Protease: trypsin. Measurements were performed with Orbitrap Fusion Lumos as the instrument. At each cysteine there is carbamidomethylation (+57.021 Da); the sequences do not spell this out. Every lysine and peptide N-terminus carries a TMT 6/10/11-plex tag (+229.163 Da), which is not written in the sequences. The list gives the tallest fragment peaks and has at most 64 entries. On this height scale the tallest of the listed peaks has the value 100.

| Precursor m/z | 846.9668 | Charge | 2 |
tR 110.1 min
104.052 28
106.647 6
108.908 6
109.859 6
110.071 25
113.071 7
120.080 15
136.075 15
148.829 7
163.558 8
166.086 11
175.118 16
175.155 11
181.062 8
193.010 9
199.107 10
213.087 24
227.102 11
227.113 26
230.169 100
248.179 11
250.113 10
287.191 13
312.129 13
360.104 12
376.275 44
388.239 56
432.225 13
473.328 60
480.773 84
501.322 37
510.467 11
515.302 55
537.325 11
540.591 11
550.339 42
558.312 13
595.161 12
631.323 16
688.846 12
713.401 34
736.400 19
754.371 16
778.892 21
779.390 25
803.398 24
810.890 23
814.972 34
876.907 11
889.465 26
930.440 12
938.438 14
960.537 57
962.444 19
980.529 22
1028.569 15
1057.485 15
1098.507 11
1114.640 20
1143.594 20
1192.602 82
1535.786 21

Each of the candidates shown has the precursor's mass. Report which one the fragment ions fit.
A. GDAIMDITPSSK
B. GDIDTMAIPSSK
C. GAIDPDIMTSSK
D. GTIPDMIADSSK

D, i.e. GTIPDMIADSSK.

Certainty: almost certain, 99%
Fragment assignments:
104.052 M immonium
230.169 cleaved tag
287.191 b1
376.275 y1
388.239 b2
473.328 a3
501.322 b3
550.339 y3
713.401 b5
736.400 y5
980.529 y7
1028.569 b8
1143.594 b9
1192.602 y9